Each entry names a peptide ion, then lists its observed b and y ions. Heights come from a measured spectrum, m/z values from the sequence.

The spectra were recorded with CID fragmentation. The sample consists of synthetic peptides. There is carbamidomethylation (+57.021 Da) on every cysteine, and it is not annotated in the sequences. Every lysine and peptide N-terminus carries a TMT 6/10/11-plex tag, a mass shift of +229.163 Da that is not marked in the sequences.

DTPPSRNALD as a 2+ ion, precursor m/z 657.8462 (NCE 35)
247.129 <1>(y2) 318.166 <1>(y3) 345.197 <9>(b1) 386.701 <2>(y7++) 432.209 <1>(y4) 435.227 <2>(y8++)
442.245 <8>(b6++) 446.245 <8>(b2) 485.751 <6>(y9++) 499.267 <16>(b7++) 534.785 <11>(b8++) 543.298 <17>(b3)
588.310 <7>(y5) 591.327 <51>(b9++) 640.350 <100>(b4) 675.342 <2>(y6) 727.382 <2>(b5) 772.395 <2>(y7)
869.448 <8>(y8) 970.495 <9>(y9) 997.526 <11>(b7) 1068.564 <3>(b8)

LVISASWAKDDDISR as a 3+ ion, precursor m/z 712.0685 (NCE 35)
245.635 <1>(y4++) 262.151 <1>(y2) 343.254 <12>(b1) 375.235 <28>(y3) 442.323 <13>(b2) 490.262 <24>(y4)
539.291 <2>(y7++) 555.407 <8>(b3) 574.809 <2>(y8++) 605.289 <20>(y5) 642.439 <6>(b4) 667.849 <3>(y9++)
713.476 <1>(b5) 720.316 <2>(y6) 746.883 <3>(y11++) 765.458 <23>(b10++) 790.399 <6>(y12++) 800.508 <7>(b6)
822.972 <29>(b11++) 846.941 <17>(y13++) 880.485 <100>(b12++) 896.476 <28>(y14++) 937.027 <8>(b13++) 980.543 <11>(b14++)
1057.624 <2>(b8) 1077.574 <1>(y7) 1148.611 <2>(y8)

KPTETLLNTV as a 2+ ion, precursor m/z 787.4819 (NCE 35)
508.313 <10>(b5++) 559.345 <2>(y5) 564.855 <43>(b6++) 587.428 <15>(b1) 621.397 <59>(b7++) 678.419 <100>(b8++)
728.942 <68>(b9++) 914.571 <4>(b4) 987.536 <4>(y9) 1015.619 <4>(b5) 1128.703 <10>(b6) 1241.787 <13>(b7)
1355.830 <2>(b8)